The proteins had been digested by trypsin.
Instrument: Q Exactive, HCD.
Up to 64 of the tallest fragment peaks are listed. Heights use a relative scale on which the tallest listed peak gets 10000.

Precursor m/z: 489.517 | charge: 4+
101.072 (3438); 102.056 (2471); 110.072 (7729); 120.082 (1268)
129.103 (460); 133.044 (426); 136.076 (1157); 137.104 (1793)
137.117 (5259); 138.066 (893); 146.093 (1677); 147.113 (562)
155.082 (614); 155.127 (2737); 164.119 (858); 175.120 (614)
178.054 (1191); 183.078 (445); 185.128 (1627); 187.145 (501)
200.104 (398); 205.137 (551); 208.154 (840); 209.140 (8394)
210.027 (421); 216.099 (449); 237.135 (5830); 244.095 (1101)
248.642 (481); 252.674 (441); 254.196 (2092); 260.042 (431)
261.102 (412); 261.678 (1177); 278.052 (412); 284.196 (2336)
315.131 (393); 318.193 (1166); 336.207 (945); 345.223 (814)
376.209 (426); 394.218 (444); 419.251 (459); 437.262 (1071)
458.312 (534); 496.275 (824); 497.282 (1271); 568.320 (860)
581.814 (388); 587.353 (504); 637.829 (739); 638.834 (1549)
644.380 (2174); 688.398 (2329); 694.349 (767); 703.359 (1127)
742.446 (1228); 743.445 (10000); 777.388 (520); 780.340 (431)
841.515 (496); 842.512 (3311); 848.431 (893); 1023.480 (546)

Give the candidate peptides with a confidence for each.
AK[Label:13C(6)15N(2)]QTLENER[Label:13C(6)15N(4)]GELANEVK[Label:13C(6)15N(2)]
Posterior probability: 99%

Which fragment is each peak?
155.127: y1+ +K[Label:13C(6)15N(2)]; 254.196: y2+ +V; 497.282: y4+ +NE; 568.320: y5+ +A; 581.814: y10++; 638.834: y11++ +N; 703.359: y12++ +E; 208.154: b2+ +AK[Label:13C(6)15N(2)]; 437.262: b4+ +QT; 637.829: b11++; 137.117: y1-H2O+; 694.349: y12-H2O++; 419.251: b4-H2O+; 101.072: Imm-Q; 102.056: Imm-E

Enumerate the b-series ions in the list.
b2, b4 and b11.

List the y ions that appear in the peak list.
y1, y2, y4, y5, y10, y11 and y12.

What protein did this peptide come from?
Myosin-9 (MYH9, P35579, Homo sapiens), residues 1218 to 1234.

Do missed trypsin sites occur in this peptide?
No site was missed.